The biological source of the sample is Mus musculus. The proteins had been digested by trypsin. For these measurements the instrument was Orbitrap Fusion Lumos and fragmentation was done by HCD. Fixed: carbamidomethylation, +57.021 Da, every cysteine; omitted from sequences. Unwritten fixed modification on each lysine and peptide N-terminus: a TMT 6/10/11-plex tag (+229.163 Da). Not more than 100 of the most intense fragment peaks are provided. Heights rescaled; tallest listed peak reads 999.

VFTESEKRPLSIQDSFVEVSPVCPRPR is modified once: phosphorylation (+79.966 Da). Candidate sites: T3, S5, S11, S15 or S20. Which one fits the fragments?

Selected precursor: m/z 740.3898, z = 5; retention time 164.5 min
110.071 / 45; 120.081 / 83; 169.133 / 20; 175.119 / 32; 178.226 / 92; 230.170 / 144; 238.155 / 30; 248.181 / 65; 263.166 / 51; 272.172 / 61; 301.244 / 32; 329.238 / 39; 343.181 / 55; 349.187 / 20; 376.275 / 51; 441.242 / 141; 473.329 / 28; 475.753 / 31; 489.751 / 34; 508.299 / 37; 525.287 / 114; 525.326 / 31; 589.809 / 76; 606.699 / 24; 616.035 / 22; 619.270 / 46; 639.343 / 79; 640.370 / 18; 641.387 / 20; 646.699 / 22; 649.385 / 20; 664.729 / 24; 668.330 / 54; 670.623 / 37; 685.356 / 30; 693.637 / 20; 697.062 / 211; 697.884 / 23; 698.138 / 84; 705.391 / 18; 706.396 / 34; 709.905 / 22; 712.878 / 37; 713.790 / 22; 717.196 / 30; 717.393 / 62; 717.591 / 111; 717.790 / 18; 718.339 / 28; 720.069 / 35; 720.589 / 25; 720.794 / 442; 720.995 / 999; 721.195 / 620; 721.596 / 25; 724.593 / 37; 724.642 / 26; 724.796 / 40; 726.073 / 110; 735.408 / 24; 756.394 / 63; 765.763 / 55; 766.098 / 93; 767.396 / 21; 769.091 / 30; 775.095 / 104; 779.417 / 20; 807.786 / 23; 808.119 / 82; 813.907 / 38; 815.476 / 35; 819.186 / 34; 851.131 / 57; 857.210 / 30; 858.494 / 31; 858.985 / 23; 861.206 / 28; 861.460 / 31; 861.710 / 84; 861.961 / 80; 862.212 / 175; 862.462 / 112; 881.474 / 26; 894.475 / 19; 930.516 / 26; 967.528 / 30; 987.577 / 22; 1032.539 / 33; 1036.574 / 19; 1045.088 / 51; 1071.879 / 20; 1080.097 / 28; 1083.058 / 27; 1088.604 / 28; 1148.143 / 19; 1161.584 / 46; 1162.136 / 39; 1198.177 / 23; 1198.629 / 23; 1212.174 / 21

The fragment evidence, b15(3+) at 726.073, b16(3+) at 775.095 and b17(3+) at 808.119, agrees with S20 but not with S15. Evidence: b14(3+) at 697.062, b15(3+) at 726.073 and b16(3+) at 775.095. Fits S20. Does not fit S11. Checked against b14(3+) at 697.062, b15(3+) at 726.073 and b16(3+) at 775.095: S20 fits, no fit for S5. site: S20 | peptide: VFTESEKRPLSIQDSFVEVS[+79.9663]PVCPRPR.

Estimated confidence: 99%
What each peak is: 720.995 precursor-H3PO4(5+) iso1; 721.195 precursor-H3PO4(5+) iso2; 720.794 precursor-H3PO4(5+); 697.062 b14(3+); 230.170 intact tag; 441.242 y7(2+); 525.287 y9-H3PO4(2+); 726.073 b15(3+); 775.095 b16(3+); 120.081 imm(F); 808.119 b17(3+); 639.343 y11-H3PO4(2+); 589.809 y10-H3PO4(2+); 756.394 y13-H3PO4(2+); 272.172 y2; 851.131 b18(3+); 343.181 y5(2+); 668.330 y5-NH3; 263.166 y4(2+); 1045.088 b14(2+); 1162.136 b16(2+); 329.238 b1; 813.907 y14-H3PO4(2+); 712.878 y12-H3PO4(2+); 508.299 y4-NH3; 706.396 b4; 175.119 y1; 301.244 a1; 475.753 y8-H3PO4(2+); 525.326 y4; 858.494 b11-NH3(2+); 685.356 y5; 1080.097 b15-NH3(2+); 1088.604 b15(2+); 1083.058 y19-H3PO4(2+); 881.474 y7; 987.577 b13(2+); 709.905 b8-NH3(2+); 616.035 b12(3+); 767.396 y6-NH3; 1036.574 b14-NH3(2+); 640.370 b7(2+)